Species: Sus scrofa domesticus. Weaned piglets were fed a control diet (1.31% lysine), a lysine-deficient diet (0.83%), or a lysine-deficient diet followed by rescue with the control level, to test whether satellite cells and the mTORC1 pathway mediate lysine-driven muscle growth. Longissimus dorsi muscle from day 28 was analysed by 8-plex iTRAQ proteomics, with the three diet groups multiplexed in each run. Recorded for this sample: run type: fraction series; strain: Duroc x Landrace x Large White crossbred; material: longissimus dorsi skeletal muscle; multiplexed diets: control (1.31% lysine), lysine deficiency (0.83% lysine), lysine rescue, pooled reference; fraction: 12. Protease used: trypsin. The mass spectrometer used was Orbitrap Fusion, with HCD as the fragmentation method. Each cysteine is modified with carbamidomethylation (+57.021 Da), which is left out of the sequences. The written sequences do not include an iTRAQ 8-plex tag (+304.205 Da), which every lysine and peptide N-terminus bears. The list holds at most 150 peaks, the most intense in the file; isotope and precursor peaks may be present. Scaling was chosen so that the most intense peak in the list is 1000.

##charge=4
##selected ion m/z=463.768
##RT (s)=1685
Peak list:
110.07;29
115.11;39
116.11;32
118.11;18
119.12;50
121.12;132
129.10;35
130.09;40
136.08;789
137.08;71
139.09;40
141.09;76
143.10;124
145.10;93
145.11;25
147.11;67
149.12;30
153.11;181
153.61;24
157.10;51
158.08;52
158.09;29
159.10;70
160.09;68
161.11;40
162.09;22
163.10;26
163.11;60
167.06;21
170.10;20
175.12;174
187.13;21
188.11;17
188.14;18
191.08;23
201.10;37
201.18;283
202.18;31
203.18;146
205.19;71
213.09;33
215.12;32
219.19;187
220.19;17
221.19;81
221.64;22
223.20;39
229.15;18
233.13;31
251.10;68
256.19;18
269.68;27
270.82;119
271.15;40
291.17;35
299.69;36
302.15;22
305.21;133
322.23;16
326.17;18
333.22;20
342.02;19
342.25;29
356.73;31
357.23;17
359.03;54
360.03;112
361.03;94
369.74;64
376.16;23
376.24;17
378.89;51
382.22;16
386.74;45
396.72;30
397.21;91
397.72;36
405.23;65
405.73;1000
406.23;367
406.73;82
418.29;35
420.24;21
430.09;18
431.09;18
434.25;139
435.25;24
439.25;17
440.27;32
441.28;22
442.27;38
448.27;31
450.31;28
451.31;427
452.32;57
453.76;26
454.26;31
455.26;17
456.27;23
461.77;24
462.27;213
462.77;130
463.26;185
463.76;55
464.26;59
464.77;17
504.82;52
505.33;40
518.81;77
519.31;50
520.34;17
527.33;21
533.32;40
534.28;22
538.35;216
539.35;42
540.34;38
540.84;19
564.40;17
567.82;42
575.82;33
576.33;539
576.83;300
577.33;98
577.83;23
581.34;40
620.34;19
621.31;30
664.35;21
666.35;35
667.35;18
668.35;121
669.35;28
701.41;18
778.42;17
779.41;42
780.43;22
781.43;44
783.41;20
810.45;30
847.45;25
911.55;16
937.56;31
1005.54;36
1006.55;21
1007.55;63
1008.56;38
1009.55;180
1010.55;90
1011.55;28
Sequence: HRPDLIDYSK (firm, 99%)
Chemical formula: C69[13C]14H134N22[15N]2O23 | Neutral mass: 1851.043 Da | Order taken from the database: P3-D4
Identified fragments: imm. H (110.07), reporter ion (115.11), reporter ion (116.11), reporter ion (118.11), reporter ion (119.12), reporter ion (121.12), imm. Y (136.08), imm. Y 13C (137.08), int PD (213.09), b1^2 (221.64), int YS (251.10), y2^2 (269.68), b4^3 (270.82), b4^3 13C (271.15), b2-NH3^2 (291.17), b2^2 (299.69), int PDL (326.17), b4-H2O^2 (396.72), b4-NH3^2 (397.21), b4-NH3^2 13C (397.72), b4^2 (405.73), b4^2 13C (406.23), b4^2 13C2 (406.73), int PDLI (439.25), b1 (442.27), y1 (451.31), b5-NH3^2 (453.76), b6^2 (518.81), b6^2 13C (519.31), y2-H2O (520.34), y2 (538.35), y2 13C (539.35), b7^2 (576.33), b7^2 13C (576.83), b7^2 13C2 (577.33), b7^2 13C3 (577.83), b2-NH3 (581.34), y3 (701.41), b4 (810.45)